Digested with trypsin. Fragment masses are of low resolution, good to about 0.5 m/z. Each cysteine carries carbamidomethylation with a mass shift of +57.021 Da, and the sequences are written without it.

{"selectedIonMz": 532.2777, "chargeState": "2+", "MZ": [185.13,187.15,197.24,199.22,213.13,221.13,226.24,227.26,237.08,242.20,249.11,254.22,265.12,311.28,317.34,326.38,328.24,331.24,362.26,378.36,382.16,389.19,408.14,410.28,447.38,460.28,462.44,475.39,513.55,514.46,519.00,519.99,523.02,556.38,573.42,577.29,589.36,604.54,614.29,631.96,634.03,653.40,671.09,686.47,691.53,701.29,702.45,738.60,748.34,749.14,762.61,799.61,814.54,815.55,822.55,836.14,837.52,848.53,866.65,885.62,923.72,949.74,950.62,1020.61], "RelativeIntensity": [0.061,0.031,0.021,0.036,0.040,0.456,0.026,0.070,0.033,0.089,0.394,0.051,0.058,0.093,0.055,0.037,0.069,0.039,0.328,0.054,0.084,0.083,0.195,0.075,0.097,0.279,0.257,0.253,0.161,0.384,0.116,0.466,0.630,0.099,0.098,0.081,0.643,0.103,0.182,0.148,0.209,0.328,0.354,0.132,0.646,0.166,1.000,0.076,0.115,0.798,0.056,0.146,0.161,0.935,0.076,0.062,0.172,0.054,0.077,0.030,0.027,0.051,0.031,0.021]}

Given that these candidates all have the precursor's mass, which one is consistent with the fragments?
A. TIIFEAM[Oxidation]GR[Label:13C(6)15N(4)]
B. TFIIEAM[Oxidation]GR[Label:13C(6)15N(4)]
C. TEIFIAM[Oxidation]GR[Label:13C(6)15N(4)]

Choice B (TFIIEAM[Oxidation]GR[Label:13C(6)15N(4)]). b and y ions matched to peaks: 9 for A, 13 for B and 7 for C.

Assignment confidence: very high, 99%
Identified fragments:
185.13 y1
221.13 a2
242.20 y2
249.11 b2
362.26 b3
389.19 y3
447.38 a4
460.28 y4
475.39 b4
523.02 parent-H2O++
589.36 y5
604.54 b5
702.45 y6
815.55 y7
822.55 b7